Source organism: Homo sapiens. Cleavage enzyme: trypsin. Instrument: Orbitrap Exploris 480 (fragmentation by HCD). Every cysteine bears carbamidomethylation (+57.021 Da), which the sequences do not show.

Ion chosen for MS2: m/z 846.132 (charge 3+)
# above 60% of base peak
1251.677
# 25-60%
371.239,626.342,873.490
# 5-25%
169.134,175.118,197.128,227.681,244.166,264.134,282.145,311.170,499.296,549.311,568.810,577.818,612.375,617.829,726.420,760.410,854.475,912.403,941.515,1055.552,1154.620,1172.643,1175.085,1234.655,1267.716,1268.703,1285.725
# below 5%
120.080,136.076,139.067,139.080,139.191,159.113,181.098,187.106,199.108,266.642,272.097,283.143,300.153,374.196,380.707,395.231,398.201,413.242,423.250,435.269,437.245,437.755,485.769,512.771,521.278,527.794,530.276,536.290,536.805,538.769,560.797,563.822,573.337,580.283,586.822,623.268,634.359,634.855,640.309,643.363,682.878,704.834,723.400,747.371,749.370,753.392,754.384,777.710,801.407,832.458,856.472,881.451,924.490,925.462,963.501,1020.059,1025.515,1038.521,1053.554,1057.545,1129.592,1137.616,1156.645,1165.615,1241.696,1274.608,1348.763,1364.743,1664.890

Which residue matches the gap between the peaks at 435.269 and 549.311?
Gap: 114.042 | Match: asparagine (N) | Residue mass: 114.043

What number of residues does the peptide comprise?
23 residues.

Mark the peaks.
* 175.118 = y1 +R
* 371.239 = y3 +PV
* 499.296 = y4 +Q
* 612.375 = y5 +I
* 726.420 = y6 +N
* 854.475 = y7 +Q
* 941.515 = y8 +S
* 1055.552 = y9 +N
* 1154.620 = y10 +V
* 577.818 = y10(2+)
* 1251.677 = y11 +P
* 626.342 = y11(2+)
* 1364.743 = y12 +L
* 682.878 = y12(2+)
* 832.458 = y15(2+) +PTT
* 435.269 = b4
* 549.311 = b5 +N
* 760.410 = b7 +PN
* 380.707 = b7(2+)
* 873.490 = b8 +L
* 437.245 = b8(2+)
* 485.769 = b9(2+) +P
* 536.290 = b10(2+) +T
* 1172.643 = b11 +T
* 586.822 = b11(2+)
* 1285.725 = b12 +L
* 643.363 = b12(2+)
* 924.490 = y8-NH3
* 1038.521 = y9-NH3
* 568.810 = y10-H2O(2+)
* 1234.655 = y11-NH3
* 617.829 = y11-NH3(2+)
* 266.642 = b5-NH3(2+)
* 856.472 = b8-NH3
* 527.794 = b10-NH3(2+)
* 1267.716 = b12-H2O
* 1268.703 = b12-NH3
* 634.359 = b12-H2O(2+)
* 634.855 = b12-NH3(2+)
* 1664.890 = b16-H2O
* 169.134 = internal PV-CO
* 181.098 = internal PT-H2O
* 197.128 = internal PV
* 199.108 = internal PT
* 282.145 = internal PTT-H2O
* 300.153 = internal PTT
* 311.170 = internal PVN
* 398.201 = internal PVNS

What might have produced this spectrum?
LAIHNPNLPTTLPVNSQNIQPVR (confident, 99%)

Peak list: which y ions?
y1, y3, y4, y5, y6, y7, y8, y9, y10, y11, y12 and y15.